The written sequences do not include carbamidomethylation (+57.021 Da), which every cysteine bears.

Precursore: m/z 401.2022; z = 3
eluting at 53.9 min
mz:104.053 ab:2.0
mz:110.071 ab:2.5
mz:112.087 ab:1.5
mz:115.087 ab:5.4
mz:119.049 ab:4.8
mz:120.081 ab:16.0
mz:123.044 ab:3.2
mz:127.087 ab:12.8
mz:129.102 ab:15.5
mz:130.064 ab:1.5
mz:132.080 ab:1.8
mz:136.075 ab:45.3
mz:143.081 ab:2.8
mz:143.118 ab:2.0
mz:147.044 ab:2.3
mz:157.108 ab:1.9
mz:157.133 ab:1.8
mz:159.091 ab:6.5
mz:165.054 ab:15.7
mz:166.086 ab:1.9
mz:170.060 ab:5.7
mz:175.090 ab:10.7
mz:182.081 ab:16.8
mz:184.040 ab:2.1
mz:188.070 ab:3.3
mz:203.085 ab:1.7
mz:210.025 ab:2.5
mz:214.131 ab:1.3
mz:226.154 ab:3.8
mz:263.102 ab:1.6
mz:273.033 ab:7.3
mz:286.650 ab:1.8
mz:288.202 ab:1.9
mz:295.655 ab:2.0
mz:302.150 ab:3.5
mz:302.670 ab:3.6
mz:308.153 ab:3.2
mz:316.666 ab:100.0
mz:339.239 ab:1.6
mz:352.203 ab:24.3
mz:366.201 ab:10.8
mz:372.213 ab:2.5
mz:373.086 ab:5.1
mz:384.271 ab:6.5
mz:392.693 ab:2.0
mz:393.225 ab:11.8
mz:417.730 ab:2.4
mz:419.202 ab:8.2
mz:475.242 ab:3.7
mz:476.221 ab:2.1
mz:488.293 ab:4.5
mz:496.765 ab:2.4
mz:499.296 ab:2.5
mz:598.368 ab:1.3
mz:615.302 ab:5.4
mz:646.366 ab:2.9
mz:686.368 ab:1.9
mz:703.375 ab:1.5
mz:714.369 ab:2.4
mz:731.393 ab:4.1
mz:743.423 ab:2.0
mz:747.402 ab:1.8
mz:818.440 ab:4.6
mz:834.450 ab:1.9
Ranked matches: {"AMKKIFDDAY": 0.75, "none of these": 0.25}
Annotated peaks:
mz:104.053 ab:2.0 M immonium
mz:110.071 ab:2.5 unassigned
mz:112.087 ab:1.5 unassigned
mz:115.087 ab:5.4 unassigned
mz:119.049 ab:4.8 unassigned
mz:120.081 ab:16.0 F immonium
mz:123.044 ab:3.2 unassigned
mz:127.087 ab:12.8 unassigned
mz:129.102 ab:15.5 unassigned
mz:130.064 ab:1.5 unassigned
mz:132.080 ab:1.8 unassigned
mz:136.075 ab:45.3 Y immonium
mz:143.081 ab:2.8 unassigned
mz:143.118 ab:2.0 unassigned
mz:147.044 ab:2.3 unassigned
mz:157.108 ab:1.9 unassigned
mz:157.133 ab:1.8 unassigned
mz:159.091 ab:6.5 unassigned
mz:165.054 ab:15.7 unassigned
mz:166.086 ab:1.9 unassigned
mz:170.060 ab:5.7 unassigned
mz:175.090 ab:10.7 a2
mz:182.081 ab:16.8 y1
mz:184.040 ab:2.1 unassigned
mz:188.070 ab:3.3 unassigned
mz:203.085 ab:1.7 b2
mz:210.025 ab:2.5 unassigned
mz:214.131 ab:1.3 unassigned
mz:226.154 ab:3.8 unassigned
mz:263.102 ab:1.6 unassigned
mz:273.033 ab:7.3 unassigned
mz:286.650 ab:1.8 unassigned
mz:288.202 ab:1.9 unassigned
mz:295.655 ab:2.0 unassigned
mz:302.150 ab:3.5 unassigned
mz:302.670 ab:3.6 unassigned
mz:308.153 ab:3.2 unassigned
mz:316.666 ab:100.0 unassigned
mz:339.239 ab:1.6 unassigned
mz:352.203 ab:24.3 unassigned
mz:366.201 ab:10.8 unassigned
mz:372.213 ab:2.5 unassigned
mz:373.086 ab:5.1 unassigned
mz:384.271 ab:6.5 unassigned
mz:392.693 ab:2.0 unassigned
mz:393.225 ab:11.8 unassigned
mz:417.730 ab:2.4 b7++
mz:419.202 ab:8.2 unassigned
mz:475.242 ab:3.7 b8++
mz:476.221 ab:2.1 unassigned
mz:488.293 ab:4.5 unassigned
mz:496.765 ab:2.4 unassigned
mz:499.296 ab:2.5 unassigned
mz:598.368 ab:1.3 unassigned
mz:615.302 ab:5.4 unassigned
mz:646.366 ab:2.9 unassigned
mz:686.368 ab:1.9 unassigned
mz:703.375 ab:1.5 unassigned
mz:714.369 ab:2.4 unassigned
mz:731.393 ab:4.1 unassigned
mz:743.423 ab:2.0 unassigned
mz:747.402 ab:1.8 unassigned
mz:818.440 ab:4.6 unassigned
mz:834.450 ab:1.9 b7

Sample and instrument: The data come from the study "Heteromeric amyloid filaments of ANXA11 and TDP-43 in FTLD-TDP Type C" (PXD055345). Material from Homo sapiens was analysed. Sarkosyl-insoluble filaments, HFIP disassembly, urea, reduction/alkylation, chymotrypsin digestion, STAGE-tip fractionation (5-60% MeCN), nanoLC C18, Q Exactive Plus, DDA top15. Conditions of this sample: material: prefrontal cortex, sarkosyl-insoluble filament extract; clinical group: FTLD-TDP type C; extract: sarkosyl-insoluble, chymotrypsin digest; fraction: 4. Protease for the digest: chymotrypsin. Spectra were recorded on Q Exactive Plus using HCD fragmentation.